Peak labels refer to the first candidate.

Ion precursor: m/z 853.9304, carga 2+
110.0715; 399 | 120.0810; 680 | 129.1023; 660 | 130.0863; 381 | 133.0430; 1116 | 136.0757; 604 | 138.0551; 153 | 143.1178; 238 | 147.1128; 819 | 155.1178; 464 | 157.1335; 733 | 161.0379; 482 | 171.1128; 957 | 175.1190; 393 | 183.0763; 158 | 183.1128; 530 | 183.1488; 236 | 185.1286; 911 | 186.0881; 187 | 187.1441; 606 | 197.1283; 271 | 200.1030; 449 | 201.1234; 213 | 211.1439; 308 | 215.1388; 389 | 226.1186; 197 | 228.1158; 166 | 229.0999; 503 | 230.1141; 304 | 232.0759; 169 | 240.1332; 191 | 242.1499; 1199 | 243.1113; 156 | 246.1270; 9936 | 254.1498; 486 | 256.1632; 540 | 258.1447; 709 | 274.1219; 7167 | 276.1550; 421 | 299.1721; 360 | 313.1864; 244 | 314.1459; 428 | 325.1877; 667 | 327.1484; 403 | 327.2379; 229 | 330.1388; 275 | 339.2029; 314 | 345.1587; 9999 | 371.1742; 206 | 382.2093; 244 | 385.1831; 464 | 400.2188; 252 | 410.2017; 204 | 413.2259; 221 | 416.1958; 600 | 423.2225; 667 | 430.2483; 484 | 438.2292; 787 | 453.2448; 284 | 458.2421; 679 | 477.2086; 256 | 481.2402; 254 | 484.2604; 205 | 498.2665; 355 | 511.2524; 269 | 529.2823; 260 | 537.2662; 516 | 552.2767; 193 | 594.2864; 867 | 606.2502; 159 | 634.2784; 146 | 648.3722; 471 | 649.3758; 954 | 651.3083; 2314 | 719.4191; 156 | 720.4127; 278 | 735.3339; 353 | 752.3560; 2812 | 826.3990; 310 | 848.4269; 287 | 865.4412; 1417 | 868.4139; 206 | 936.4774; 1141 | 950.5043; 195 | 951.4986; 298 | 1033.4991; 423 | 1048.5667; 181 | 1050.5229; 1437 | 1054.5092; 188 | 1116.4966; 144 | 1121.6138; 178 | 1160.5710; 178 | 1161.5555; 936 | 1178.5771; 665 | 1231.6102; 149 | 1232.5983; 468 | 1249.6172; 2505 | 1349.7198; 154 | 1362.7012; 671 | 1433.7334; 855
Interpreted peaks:
* 120.08 = Imm-F
* 129.10 = y1-H2O
* 130.09 = y1-NH3
* 133.04 = a1
* 147.11 = y1
* 157.13 = internal IA-CO
* 185.13 = internal IA
* 186.09 = internal NA
* 187.14 = internal LT-CO
* 197.13 = internal LT-H2O
* 200.10 = internal AQ
* 215.14 = internal LT
* 246.13 = a2
* 256.16 = internal AIA
* 258.14 = y2-H2O
* 274.12 = b2
* 276.16 = y2
* 299.17 = internal NAL
* 313.19 = internal IAQ
* 314.15 = internal AQN
* 327.15 = b3-H2O
* 330.14 = internal TGGN
* 345.16 = b3
* 385.18 = internal AQNA
* 400.22 = internal NALT
* 423.22 = y3
* 430.25 = a4
* 458.24 = b4
* 529.28 = b5
* 537.27 = y4
* 594.29 = y5
* 634.28 = y6-NH3
* 651.31 = y6
* 735.33 = y7-NH3
* 752.36 = y7
* 865.44 = y8
* 936.48 = y9
* 1033.50 = y10-NH3
* 1050.52 = y10
* 1160.57 = y11-H2O
* 1161.56 = y11-NH3
* 1178.58 = y11
* 1231.61 = y12-H2O
* 1232.60 = y12-NH3
* 1249.62 = y12
* 1362.70 = y13
* 1433.73 = y14
Best candidate: C(cam)IAIAQNALTGGNFEK (confident)
Formula: C73H119N21O24S | Error: +0.3 ppm | Matched intensity: 76% | Backbone bonds with an ion: 14 of 15 | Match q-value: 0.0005

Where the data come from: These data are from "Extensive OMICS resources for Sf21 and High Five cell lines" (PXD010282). Organisms in this study: Spodoptera frugiperda and Trichoplusia ni. The sample: strain: Sf21; material: cells; extract: tryptic peptides, high pH reversed-phase prefractionated; method: MaxQuant Andromeda peak list, HCD FTMS. Proteolysis: trypsin. Note that fragments of known charge are reported as if singly charged.